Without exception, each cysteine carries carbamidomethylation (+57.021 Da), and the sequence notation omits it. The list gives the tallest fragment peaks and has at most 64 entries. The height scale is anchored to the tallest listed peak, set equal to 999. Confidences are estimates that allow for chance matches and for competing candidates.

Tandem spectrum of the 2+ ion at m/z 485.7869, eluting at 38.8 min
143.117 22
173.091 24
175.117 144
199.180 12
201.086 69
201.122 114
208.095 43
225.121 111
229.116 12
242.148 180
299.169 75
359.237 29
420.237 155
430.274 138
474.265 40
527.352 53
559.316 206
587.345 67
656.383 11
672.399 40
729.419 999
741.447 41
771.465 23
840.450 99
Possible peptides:
#1 LQGIEALAR	almost certain, 99%
PTMs: none | Calculated monoisotopic mass: 969.5607 Da | Mass error: -1.5 ppm | Matched intensity: 84% | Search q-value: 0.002 | Observed mass: 969.559 Da | Order taken from the database: L1-Q2, L7-A8
Marked peaks: 173.091 = int. EA-CO; 175.117 = y1; 201.086 = int. EA; 225.121 = b2-NH3; 242.148 = b2; 299.169 = b3; 359.237 = y3; 420.237 = y8-H2O 2+; 430.274 = y4; 559.316 = y5; 672.399 = y6; 729.419 = y7; 840.450 = y8-NH3

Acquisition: The protease used was trypsin. Spectra from Q Exactive.